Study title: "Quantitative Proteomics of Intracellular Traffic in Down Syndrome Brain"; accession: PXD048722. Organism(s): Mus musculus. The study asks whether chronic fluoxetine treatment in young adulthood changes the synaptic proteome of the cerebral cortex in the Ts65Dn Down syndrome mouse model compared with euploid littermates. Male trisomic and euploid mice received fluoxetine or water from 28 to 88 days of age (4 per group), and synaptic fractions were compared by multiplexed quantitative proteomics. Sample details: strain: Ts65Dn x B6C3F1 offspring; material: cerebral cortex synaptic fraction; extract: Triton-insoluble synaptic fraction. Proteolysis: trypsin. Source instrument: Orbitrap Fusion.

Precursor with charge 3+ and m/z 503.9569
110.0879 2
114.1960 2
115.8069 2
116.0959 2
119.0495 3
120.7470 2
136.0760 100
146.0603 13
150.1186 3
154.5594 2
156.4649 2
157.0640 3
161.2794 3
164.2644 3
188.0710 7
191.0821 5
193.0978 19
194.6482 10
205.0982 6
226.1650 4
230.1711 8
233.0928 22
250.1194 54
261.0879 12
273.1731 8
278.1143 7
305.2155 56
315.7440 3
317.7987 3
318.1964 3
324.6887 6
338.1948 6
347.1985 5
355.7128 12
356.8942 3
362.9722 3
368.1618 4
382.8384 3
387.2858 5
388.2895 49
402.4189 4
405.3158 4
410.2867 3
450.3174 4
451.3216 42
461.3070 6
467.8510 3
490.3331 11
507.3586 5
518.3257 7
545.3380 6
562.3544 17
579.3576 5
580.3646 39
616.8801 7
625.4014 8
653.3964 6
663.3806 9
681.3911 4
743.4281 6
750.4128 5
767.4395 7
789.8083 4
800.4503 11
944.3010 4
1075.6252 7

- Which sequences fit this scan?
  1. NYK[TMTpro]GYEK[TMTpro] - firm

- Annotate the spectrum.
  136.0760 = Imm-Y, 226.1650 = y1++, 250.1194 = a2, 261.0879 = b2-NH3, 278.1143 = b2, 305.2155 = cleaved tag, 347.1985 = b3-NH3++, 355.7128 = b3++, 451.3216 = y1, 490.3331 = internal K[TMTpro]G, 562.3544 = y2-H2O, 580.3646 = y2, 616.8801 = y5++, 653.3964 = internal YK[TMTpro]G, 743.4281 = y3, 750.4128 = b4-NH3, 767.4395 = b4, 800.4503 = y4

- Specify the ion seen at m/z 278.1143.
  Identity of m/z 278.1143: b2 - the first 2 residues (NY), charge 1+.